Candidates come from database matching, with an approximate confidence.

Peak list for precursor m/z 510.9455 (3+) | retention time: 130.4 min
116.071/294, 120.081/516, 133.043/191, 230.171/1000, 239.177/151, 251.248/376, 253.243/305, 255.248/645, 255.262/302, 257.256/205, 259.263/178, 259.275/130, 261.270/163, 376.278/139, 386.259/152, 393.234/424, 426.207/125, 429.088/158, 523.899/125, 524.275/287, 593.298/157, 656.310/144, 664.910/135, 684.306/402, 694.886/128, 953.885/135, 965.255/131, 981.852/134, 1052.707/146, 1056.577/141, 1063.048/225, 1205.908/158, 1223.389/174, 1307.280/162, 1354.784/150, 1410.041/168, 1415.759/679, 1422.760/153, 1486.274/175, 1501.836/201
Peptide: (tmt)-YMC(cam)FGGLK(tmt)P (confidence 0.90)
Mods: a TMT 6/10/11-plex tag on the N-terminus, carbamidomethylation on C3 and a TMT 6/10/11-plex tag on K8
Elemental formula: C65[13C]8H113N13[15N]2O16S2
Mass error: +0.4 ppm
Explained intensity: 40%
Source protein: Succinate-semialdehyde dehydrogenase, mitochondrial (A0A3Q2E5H8)
Protein's organism: Cyprinodon variegatus
Observed mass: 1529.815 Da
Order taken from the database: F4-K8
Matched peaks:
116.071/294 y1, 120.081/516 imm(F), 133.043/191 imm(C(cam)), 230.171/1000 tag ion, 239.177/151 ?, 251.248/376 ?, 253.243/305 ?, 255.248/645 ?, 255.262/302 ?, 257.256/205 ?, 259.263/178 ?, 259.275/130 ?, 261.270/163 ?, 376.278/139 ?, 386.259/152 ?, 393.234/424 b1, 426.207/125 ?, 429.088/158 ?, 523.899/125 ?, 524.275/287 b2, 593.298/157 ?, 656.310/144 a3, 664.910/135 ?, 684.306/402 b3, 694.886/128 ?, 953.885/135 ?, 965.255/131 ?, 981.852/134 ?, 1052.707/146 ?, 1056.577/141 ?, 1063.048/225 ?, 1205.908/158 ?, 1223.389/174 ?, 1307.280/162 ?, 1354.784/150 ?, 1410.041/168 ?, 1415.759/679 b8, 1422.760/153 ?, 1486.274/175 ?, 1501.836/201 ?

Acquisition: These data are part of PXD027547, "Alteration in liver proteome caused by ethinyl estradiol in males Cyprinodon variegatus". Sample source (organism): Cyprinodon variegatus. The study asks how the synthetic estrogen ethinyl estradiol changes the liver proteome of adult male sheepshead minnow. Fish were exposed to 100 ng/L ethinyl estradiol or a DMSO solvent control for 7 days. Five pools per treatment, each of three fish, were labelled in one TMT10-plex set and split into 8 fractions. Conditions of this sample: run type: fraction series; material: liver; sex: male; TMT mix: 5 ethinyl estradiol 100 ng/L pools and 5 solvent control (DMSO) pools; time: 7 days exposure. The digestion used trypsin. These spectra were measured on LTQ Orbitrap Elite.